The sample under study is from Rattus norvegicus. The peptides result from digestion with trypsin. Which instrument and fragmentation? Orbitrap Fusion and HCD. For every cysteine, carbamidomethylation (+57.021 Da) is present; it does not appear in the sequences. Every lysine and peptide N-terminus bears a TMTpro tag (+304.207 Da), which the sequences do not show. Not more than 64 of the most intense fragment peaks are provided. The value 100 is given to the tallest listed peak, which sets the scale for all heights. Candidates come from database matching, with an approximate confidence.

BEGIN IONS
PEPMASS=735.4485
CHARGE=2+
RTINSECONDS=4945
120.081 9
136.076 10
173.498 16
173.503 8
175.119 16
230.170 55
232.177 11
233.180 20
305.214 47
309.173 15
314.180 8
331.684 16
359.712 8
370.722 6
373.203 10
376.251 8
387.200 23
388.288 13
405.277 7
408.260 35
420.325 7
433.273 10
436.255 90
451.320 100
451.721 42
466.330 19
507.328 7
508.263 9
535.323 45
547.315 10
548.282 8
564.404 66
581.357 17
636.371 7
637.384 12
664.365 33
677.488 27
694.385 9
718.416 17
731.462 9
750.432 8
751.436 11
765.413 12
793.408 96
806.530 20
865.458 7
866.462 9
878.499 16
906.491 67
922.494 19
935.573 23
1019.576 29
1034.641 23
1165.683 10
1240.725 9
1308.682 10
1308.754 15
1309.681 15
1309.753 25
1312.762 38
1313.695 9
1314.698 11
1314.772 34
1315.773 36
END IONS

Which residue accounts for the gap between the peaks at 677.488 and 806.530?
The gap amounts to 129.042; the matching residue is glutamate (E) at residue mass 129.043.

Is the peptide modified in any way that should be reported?
None to report.

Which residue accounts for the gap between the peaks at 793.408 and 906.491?
The separation is 113.083, consistent with leucine or isoleucine (L/I) at residue mass 113.084.

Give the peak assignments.
451.320 -> y1 +K; 564.404 -> y2 +L; 677.488 -> y3 +I; 806.530 -> y4 +E; 935.573 -> y5 +E; 1034.641 -> y6 +V; 436.255 -> b1 +M; 535.323 -> b2 +V; 664.365 -> b3 +E; 793.408 -> b4 +E; 906.491 -> b5 +I; 1019.576 -> b6 +L; 408.260 -> a1; 507.328 -> a2; 636.371 -> a3; 765.413 -> a4; 878.499 -> a5; 305.214 -> whole tag

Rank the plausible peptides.
MVEEILK - 99%